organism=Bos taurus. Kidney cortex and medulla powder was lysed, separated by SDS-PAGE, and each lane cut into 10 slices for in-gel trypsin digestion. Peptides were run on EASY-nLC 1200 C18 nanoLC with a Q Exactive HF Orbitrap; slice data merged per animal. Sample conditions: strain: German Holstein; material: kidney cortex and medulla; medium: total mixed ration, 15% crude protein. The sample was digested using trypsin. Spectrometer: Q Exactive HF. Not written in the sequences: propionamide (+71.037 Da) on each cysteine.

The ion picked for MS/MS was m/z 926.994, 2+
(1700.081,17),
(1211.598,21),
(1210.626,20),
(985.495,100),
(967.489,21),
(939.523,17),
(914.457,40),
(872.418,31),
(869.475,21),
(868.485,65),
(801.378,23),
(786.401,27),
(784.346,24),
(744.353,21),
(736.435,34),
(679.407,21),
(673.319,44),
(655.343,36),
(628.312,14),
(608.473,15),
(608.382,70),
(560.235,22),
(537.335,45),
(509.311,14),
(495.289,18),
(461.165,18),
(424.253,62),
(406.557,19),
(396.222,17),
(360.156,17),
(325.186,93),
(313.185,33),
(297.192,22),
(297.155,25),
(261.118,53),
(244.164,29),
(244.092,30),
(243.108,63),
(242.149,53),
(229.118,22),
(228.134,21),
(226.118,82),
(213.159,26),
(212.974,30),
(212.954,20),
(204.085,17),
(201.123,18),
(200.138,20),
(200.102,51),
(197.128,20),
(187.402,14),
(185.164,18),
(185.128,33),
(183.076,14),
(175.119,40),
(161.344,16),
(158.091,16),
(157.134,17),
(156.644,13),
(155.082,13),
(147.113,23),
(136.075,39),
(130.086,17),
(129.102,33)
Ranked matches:
1. LQAEMEVLAPQVVLAQGG (prob. 90%)
Mods: none
Chemical formula: C81H137N21O26S
Calculated mass: 1851.9764 Da
Intensity explained: 41%
Bond coverage: 6 of 17
Source protein: Lysosomal alpha-mannosidase (MAN2B1, Q29451)
Location: 847-864
Organism: Bos taurus
Observed mass: 1851.973 Da
Specificity: one end was not made by the enzyme
Order not fixed by the main ion series: L1-Q2, E4-V7, P10-A15, Q16-G18
Labelled peaks: 242.149: b_2 | 243.108: y_3-H2O | 244.092: y_3-NH3 | 261.118: y_3 | 297.155: int(APQ) | 313.185: b_3 | 325.186: int(PQV) | 360.156: int(MEV) | 396.222: int(APQV) | 424.253: int(PQVV) | 461.165: int(AEME) | 537.335: int(PQVVL) | 784.346: b_7-NH3 | 801.378: b_7 | 868.485: y_9 | 914.457: b_8 | 939.523: y_10 | 967.489: b_9-H2O | 985.495: b_9